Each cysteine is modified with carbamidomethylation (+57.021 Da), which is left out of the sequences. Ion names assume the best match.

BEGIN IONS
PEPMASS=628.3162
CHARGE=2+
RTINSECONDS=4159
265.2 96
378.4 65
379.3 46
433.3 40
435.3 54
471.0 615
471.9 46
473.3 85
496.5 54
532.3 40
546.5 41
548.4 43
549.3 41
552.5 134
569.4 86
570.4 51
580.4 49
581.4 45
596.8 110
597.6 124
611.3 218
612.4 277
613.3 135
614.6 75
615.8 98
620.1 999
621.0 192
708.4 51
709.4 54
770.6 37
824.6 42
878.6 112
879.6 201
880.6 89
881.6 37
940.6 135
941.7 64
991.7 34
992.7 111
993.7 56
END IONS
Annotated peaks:
m/z 433.3: y4
m/z 580.4: y5
m/z 708.4: y6
m/z 878.6: y8
m/z 991.7: y9
m/z 496.5: y9++
m/z 265.2: b2
m/z 378.4: b3
m/z 435.3: b4
m/z 548.4: b5
m/z 880.6: b8
m/z 881.6: b8 13C
Sequence: (fo)-HVIGLQM(ox)GSNR
ID confidence: 75%

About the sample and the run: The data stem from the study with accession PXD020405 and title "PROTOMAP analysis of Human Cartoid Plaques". The sample was obtained from Homo sapiens. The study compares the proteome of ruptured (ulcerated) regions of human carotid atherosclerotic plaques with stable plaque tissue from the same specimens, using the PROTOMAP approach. Sample details: material: carotid atherosclerotic plaque tissue; clinical group: carotid atherosclerosis; method: SDS-PAGE in-gel tryptic digest, label-free LC-MS/MS; fraction: gel band 20. The protein sample was treated with trypsin for digestion. Peptide fragmentation: CID. Fragment masses are of low resolution, good to about 0.5 m/z.